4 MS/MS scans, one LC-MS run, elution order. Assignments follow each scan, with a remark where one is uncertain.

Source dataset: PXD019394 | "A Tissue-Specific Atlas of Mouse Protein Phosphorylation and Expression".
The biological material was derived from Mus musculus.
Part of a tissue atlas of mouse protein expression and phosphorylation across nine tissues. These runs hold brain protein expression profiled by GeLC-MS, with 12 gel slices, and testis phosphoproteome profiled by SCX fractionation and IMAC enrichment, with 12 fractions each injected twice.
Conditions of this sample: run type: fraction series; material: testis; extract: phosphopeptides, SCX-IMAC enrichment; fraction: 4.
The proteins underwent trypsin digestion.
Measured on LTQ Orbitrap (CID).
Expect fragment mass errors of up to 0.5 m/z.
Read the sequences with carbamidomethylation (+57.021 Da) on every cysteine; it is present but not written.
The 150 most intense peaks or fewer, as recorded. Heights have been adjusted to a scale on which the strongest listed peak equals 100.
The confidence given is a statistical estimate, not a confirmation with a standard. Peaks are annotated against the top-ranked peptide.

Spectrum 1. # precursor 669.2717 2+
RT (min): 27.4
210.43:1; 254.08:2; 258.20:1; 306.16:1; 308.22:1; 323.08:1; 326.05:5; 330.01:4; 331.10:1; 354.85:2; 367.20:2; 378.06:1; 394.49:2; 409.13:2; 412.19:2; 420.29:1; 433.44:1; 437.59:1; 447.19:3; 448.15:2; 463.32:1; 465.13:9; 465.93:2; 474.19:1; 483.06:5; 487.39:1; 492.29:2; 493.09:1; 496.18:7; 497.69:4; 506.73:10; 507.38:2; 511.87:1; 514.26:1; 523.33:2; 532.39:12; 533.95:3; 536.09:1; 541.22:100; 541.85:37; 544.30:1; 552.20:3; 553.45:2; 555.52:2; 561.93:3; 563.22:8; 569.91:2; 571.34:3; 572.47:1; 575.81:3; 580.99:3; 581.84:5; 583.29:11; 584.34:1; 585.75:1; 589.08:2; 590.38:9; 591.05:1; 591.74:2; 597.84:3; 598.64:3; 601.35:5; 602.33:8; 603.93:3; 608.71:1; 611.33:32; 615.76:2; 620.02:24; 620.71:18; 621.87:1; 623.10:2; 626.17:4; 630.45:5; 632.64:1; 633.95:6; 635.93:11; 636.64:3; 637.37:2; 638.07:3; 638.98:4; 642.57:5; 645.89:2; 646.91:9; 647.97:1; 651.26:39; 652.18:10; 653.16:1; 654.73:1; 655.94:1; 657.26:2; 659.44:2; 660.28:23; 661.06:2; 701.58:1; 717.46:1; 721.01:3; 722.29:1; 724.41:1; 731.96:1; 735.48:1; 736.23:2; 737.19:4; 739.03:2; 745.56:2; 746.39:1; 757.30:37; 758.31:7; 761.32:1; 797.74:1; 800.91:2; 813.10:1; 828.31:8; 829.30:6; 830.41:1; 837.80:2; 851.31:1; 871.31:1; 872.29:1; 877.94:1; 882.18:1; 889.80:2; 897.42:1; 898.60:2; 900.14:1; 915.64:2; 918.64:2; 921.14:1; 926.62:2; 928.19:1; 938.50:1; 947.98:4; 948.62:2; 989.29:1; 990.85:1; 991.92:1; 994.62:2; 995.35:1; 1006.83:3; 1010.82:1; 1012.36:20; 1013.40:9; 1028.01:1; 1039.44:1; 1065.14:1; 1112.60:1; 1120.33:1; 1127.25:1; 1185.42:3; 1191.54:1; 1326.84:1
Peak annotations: 409.13 = y3 +SFR; 496.18 = y4 +S; 583.29 = y5 +S; 757.30 = y7 +SS; 828.31 = y8 +A; 1012.36 = y10 +PS; 506.73 = y10++; 590.38 = y11++ +S[Phospho]; 326.05 = b3 +ASS[Phospho]; 541.22 = y11-H3PO4++; 412.19 = b5-H3PO4; 483.06 = b6-H3PO4; 563.22 = b6-H2O; 657.26 = b8-H3PO4; 737.19 = b8-H2O; 620.71 = prec-H3PO4++; 660.28 = prec-H2O++; 584.34 = y5 13C; 758.31 = y7 13C; 1013.40 = y10 13C
Top candidate: ASS[Phospho]PSASSSSSFR (98%)
Modifications: phosphorylation on S3; Monoisotopic mass: 1336.5296 Da; Cleavages seen: 7 of 12; Taxon: Mus musculus

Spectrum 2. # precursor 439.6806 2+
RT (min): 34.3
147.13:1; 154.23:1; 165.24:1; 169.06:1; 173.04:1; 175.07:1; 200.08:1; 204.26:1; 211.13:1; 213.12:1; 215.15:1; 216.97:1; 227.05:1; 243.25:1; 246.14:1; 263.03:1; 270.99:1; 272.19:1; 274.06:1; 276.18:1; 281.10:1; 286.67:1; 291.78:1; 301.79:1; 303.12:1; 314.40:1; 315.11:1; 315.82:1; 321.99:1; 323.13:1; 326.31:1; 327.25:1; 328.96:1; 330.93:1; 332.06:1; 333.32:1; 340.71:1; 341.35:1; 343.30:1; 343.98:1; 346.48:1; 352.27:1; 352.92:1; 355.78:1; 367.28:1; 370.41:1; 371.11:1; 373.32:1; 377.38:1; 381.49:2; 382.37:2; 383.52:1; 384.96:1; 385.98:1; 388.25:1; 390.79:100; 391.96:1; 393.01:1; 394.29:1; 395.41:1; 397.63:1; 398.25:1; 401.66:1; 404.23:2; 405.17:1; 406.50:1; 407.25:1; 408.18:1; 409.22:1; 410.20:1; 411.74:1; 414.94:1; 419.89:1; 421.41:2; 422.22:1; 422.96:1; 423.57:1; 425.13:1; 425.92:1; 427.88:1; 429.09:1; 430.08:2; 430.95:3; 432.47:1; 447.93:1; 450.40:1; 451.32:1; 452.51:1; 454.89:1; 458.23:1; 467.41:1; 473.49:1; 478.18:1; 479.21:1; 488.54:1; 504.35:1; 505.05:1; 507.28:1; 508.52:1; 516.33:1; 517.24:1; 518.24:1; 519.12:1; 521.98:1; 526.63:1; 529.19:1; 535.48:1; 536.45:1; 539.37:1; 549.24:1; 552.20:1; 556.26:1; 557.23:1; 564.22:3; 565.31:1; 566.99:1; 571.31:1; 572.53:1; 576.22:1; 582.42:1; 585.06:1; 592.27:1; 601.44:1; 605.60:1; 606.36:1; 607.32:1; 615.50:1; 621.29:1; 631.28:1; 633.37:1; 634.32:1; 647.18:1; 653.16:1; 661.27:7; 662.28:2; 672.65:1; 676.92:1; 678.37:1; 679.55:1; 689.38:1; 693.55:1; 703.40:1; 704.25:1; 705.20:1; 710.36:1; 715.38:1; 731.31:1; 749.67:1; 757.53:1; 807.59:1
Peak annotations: none made
Top candidate: no peptide assigned

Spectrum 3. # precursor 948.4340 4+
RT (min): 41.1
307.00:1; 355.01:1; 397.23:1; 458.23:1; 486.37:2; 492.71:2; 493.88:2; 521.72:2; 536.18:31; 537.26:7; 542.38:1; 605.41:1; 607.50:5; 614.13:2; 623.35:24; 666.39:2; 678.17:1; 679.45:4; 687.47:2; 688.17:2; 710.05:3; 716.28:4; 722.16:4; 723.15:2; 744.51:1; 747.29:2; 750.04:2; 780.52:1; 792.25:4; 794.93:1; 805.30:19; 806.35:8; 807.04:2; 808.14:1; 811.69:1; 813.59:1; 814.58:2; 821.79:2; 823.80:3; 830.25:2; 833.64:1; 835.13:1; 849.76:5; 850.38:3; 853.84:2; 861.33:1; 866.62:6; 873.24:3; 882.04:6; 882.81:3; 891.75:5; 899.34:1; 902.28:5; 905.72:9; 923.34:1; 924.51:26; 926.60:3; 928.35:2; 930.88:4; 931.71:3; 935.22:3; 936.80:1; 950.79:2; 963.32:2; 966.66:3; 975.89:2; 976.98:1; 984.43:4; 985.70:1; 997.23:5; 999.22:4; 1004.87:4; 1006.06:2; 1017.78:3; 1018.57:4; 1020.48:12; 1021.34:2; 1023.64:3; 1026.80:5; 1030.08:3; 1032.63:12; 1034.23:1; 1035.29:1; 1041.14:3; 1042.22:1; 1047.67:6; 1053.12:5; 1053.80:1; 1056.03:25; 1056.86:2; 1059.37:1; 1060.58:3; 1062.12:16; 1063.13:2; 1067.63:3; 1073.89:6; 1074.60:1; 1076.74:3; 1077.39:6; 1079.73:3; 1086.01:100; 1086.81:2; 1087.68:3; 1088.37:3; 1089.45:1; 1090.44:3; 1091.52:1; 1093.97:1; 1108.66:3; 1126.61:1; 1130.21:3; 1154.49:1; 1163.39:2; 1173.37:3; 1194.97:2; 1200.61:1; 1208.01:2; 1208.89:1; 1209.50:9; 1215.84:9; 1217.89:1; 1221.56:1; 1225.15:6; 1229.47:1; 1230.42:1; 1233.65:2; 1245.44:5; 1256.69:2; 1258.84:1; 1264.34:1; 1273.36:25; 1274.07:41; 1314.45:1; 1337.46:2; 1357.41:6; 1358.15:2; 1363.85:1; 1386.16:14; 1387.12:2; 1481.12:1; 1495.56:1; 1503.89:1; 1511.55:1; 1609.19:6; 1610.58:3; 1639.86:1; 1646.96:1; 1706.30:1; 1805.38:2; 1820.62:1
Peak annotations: 536.18 = y4; 1020.48 = y10; 1077.39 = y11 +G; 1245.44 = y13 +PA; 623.35 = y13++; 1173.37 = b25++; 1209.50 = b26++ +A; 1386.16 = b30++; 805.30 = b17++ or b18-H3PO4++; 1273.36 = b28-H3PO4++ or b27++; 537.26 = y4 13C; 1021.34 = y10 13C
Top candidate: ASGDPGAGGAS[Phospho]PRAS[Phospho]PLPPPPPPPGAEPAGPGSTAAPEYK (45%) or AS[Phospho]GDPGAGGASPRAS[Phospho]PLPPPPPPPGAEPAGPGSTAAPEYK (25%) or AS[Phospho]GDPGAGGAS[Phospho]PRASPLPPPPPPPGAEPAGPGSTAAPEYK (20%)
The peaks do not settle the modification site.
Taxon: Mus musculus

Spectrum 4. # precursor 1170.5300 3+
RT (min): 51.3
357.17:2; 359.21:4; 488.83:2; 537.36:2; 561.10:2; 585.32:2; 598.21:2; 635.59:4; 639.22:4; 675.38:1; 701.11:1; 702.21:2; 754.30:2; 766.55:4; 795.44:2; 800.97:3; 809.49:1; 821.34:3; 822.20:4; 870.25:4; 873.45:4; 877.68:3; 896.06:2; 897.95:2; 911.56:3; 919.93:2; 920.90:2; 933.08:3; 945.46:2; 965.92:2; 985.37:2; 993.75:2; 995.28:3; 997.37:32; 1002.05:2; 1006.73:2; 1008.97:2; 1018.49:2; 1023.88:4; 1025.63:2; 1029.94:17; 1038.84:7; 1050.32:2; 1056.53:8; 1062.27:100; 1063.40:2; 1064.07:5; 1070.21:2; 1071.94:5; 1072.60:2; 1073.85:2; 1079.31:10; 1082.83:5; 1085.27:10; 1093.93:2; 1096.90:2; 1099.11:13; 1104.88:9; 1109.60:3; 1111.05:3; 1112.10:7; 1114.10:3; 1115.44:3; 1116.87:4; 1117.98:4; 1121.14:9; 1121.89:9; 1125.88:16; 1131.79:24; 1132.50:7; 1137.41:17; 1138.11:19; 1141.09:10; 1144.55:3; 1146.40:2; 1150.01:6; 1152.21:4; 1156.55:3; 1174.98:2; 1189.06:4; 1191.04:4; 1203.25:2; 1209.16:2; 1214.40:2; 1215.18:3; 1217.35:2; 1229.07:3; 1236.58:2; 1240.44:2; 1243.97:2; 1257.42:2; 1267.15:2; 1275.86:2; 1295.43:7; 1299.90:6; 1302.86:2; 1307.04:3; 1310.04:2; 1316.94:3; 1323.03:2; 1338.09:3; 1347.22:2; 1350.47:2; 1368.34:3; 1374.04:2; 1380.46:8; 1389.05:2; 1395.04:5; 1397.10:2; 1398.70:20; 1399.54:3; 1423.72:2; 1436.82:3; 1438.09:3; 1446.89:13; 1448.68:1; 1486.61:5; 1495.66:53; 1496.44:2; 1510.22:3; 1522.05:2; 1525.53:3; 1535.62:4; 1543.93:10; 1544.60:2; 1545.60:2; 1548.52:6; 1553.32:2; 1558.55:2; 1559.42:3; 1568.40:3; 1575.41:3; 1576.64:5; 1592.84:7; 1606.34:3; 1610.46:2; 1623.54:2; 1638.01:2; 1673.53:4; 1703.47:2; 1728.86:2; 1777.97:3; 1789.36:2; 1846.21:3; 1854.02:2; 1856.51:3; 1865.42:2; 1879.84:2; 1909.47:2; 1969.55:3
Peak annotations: 359.21 = y3 +PSR; 873.45 = y7; 1125.88 = y22++; 1398.70 = y27++; 1495.66 = y29++ +PP; 1592.84 = y31++ +PP; 1062.27 = y31+++; 995.28 = b10; 1121.14 = b23++; 1085.27 = y32-H3PO4+++; 1141.09 = y33-H2O+++; 1071.94 = b23-H3PO4++; 997.37 = y30-H3PO4+++ or y29+++; 1029.94 = y30+++ or y20-H2O++; 1056.53 = y9-NH3 or y31-H2O+++; 1446.89 = y29-H3PO4++ or y28++; 1543.93 = y31-H3PO4++ or y30++; 1138.11 = prec-H3PO4+++
Top candidate: ASS[Phospho]PPPPPPSS[Phospho]PSSGASSSSLSMPVSLGWRDPSR (50%) or AS[Phospho]SPPPPPPSS[Phospho]PSSGASSSSLSMPVSLGWRDPSR (15%) or ASS[Phospho]PPPPPPS[Phospho]SPSSGASSSSLSMPVSLGWRDPSR (5%)
The peaks do not settle the modification site.